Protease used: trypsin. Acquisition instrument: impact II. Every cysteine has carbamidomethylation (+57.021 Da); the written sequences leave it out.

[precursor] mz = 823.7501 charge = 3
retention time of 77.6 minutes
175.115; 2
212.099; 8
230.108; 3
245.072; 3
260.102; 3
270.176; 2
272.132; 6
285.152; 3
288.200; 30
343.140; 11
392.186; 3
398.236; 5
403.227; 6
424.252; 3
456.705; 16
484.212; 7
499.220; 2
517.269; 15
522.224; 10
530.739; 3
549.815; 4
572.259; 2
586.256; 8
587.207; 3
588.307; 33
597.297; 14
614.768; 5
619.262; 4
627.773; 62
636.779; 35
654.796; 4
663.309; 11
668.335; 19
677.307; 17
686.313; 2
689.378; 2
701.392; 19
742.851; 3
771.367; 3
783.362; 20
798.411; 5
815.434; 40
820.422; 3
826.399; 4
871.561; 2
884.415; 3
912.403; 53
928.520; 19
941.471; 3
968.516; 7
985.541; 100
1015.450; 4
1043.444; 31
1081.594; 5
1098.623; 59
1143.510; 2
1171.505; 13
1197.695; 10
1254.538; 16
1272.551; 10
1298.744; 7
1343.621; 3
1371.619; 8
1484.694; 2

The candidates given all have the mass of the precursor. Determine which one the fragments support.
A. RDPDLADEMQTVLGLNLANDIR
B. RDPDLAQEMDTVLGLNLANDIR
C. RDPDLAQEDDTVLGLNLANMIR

Option: A; peptide: RDPDLADEMQTVLGLNLANDIR.

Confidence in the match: very high
Peak assignments:
y9 985.541
b11-H2O^2 627.773
y10 1098.623
b8 912.403
y7 815.434
b11^2 636.779
y5 588.307
b9 1043.444
y2 288.200
b7 783.362
y6 701.392
y8 928.520
b6 668.335
b12-H2O^2 677.307
b8^2 456.705
b11-H2O 1254.538
y4 517.269
b5 597.297
b10 1171.505
b11 1272.551
y11 1197.695
b9^2 522.224
b10^2 586.256
b12 1371.619
b4 484.212
y9-NH3 968.516
y12 1298.744
y3 403.227
b2 272.132
int LGLN 398.236
y7-NH3 798.411
y10-NH3 1081.594
a9 1015.450
y10^2 549.815
b7^2 392.186
a12 1343.621
b14^2 771.367
b17^2 941.471
b13^2 742.851
b13 1484.694
a10 1143.510
b12^2 686.313